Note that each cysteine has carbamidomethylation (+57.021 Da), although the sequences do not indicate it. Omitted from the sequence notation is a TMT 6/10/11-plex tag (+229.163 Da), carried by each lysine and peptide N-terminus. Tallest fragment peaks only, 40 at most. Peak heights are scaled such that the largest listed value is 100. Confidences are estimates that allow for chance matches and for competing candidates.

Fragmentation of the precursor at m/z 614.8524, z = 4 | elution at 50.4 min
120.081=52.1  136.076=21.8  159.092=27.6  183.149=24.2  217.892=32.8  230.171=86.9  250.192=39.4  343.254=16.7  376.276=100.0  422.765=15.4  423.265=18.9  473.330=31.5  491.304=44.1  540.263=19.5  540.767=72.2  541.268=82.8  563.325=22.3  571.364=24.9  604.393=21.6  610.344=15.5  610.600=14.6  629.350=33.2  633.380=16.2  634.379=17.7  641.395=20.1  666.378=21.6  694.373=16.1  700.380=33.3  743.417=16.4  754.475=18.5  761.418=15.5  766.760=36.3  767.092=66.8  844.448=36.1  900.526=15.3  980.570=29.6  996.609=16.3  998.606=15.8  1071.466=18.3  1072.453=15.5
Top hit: no confident match
Observed mass: 2455.380 Da

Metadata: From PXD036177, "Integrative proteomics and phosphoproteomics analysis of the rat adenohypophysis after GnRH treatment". Organism: Rattus norvegicus. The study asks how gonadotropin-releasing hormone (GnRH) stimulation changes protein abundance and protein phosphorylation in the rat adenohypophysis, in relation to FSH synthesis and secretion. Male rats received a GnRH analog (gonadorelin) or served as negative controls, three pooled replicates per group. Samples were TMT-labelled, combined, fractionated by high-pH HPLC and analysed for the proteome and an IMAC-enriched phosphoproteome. The sample: material: adenohypophysis; multiplexed conditions: negative control and GnRH (gonadorelin) treated. The peptides come from proteins digested with trypsin. Instrument: Q Exactive HF, HCD.